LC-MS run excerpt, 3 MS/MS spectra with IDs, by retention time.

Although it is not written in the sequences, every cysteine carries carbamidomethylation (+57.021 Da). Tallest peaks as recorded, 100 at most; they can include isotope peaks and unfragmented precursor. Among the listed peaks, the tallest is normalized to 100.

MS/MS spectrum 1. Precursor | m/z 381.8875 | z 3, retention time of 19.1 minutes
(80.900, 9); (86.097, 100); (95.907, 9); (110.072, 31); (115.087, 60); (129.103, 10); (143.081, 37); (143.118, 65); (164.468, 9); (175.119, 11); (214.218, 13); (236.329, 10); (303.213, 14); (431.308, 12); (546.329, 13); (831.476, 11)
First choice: AAGLGDLDKRK
Probability correct: 0.99
Cleavages seen: 5 of 10
Residues the ladder does not order: G3-L4, G5-L7, R10-K11
Marked peaks:
- 86.10: imm L/I
- 115.09: a2
- 129.10: y1-H2O
- 143.08: b2
- 303.21: y2
- 431.31: y3
- 546.33: y4
- 831.48: y7

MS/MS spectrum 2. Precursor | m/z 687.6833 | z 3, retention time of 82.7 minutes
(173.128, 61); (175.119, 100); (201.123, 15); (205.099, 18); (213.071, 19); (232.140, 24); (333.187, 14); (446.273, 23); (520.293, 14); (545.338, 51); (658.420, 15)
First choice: YGGTEVKFGADDYLVLSAR
Probability correct: 0.90
Cleavages seen: 5 of 18
Residues the ladder does not order: Y1-Y13, S17-A18
Marked peaks:
- 173.13: internal LS-CO
- 175.12: y1
- 201.12: internal LS
- 333.19: y3
- 446.27: y4
- 545.34: y5
- 658.42: y6

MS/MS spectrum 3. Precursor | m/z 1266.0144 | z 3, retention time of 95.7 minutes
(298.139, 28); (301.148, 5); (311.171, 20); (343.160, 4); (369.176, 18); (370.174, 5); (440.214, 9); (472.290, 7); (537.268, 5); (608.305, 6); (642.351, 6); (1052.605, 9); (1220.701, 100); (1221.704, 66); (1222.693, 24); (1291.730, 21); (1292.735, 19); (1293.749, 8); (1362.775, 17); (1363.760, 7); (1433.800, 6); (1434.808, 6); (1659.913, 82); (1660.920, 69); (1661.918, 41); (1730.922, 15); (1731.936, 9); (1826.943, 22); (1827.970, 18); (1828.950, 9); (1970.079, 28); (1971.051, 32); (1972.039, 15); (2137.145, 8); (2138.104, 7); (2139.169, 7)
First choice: IRKEDVLTAAEAASAAASAPAAAPEAAAPAPAALEVSPLR
Probability correct: 0.90
Cleavages seen: 10 of 39
Residues the ladder does not order: I1-D5, V6-A19, P20-A22, P24-E25, P29-A30, P31-V36, S37-R40
Marked peaks:
- 298.14: internal APE
- 301.15: internal AASA
- 311.17: internal APAA
- 343.16: internal AAEA
- 369.18: internal AAPE
- 440.21: internal PEAAA
- 472.29: y4
- 537.27: internal PAAAPE
- 642.35: b5
- 1052.61: y10
- 1220.70: y12
- 1221.70: y12 isotope
- 1291.73: y13
- 1292.74: y13 isotope
- 1293.75: y13 2nd isotope
- 1362.78: y14
- 1433.80: y15
- 1434.81: y15 isotope
- 1659.91: y17
- 1660.92: y17 isotope
- 1661.92: y17 2nd isotope
- 1730.92: y18
- 1731.94: y18 isotope
- 1826.94: b19
- 1970.08: y21
- 2137.15: b23

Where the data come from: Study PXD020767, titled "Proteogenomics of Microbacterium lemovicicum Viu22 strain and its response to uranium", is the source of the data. organism=Microbacterium sp. LEw-1055. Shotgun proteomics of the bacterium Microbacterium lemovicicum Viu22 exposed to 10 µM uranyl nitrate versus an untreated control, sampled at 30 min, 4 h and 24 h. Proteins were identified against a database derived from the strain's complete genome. Experimental condition: strain: Viu22. Proteolytic enzyme: trypsin. The spectra were recorded on Q Exactive HF.